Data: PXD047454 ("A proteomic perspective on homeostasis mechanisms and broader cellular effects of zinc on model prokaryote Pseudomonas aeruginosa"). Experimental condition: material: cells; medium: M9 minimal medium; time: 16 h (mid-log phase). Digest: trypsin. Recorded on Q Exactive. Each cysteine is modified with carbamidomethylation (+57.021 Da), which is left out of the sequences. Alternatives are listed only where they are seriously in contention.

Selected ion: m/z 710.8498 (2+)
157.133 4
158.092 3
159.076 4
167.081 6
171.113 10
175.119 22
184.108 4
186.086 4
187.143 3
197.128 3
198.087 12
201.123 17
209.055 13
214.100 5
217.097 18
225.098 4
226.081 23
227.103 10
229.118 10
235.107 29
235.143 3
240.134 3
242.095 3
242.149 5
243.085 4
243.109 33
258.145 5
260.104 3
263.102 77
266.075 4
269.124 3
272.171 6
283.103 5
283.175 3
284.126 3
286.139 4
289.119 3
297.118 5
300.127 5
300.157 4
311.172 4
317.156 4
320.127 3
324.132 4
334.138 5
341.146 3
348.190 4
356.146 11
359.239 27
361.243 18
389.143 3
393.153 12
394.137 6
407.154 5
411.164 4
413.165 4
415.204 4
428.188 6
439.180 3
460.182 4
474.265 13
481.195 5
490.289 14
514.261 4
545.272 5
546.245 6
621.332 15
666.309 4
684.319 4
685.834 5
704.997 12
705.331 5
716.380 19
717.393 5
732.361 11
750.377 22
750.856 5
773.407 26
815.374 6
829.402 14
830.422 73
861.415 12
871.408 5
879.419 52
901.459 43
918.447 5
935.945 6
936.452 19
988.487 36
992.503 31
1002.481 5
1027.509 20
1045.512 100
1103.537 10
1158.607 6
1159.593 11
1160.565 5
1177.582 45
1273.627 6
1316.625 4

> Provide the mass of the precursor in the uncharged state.
Subtract 1.00728 from the m/z and multiply the result by 2: 1419.685 Da.

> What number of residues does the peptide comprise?
A total of 14 residues.

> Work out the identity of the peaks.
ion	m/z
internal AGG	186.086
a(2)	235.107
internal IGS-18	240.134
internal IGS	258.145
b(2)	263.102
internal DIG	286.139
internal GGPE	341.146
a(3)	348.190
internal PEE	356.146
y(3)	361.243
internal GPEE	413.165
y(4)	490.289
y(11)-18^2+	514.261
y(6)	716.380
y(7)	773.407
y(8)	830.422
y(9)	901.459
y(10)	988.487
y(11)-18	1027.509
y(11)	1045.512
y(12)	1158.607
y(13)	1273.627

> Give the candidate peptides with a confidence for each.
FDIGSAGGPEETLK
Confidence in the match: firm, 99%
Another precursor seems to contribute: NQGQIEEFDAIR, charge 2, m/z 710.35; its peaks: y(1) 175.119, b(2) 243.109, b(3) 300.127, y(3) 359.239, b(4) 428.188, y(4) 474.265, y(5) 621.332, y(6) 750.377, y(7) 879.419, y(8) 992.503, y(10) 1177.582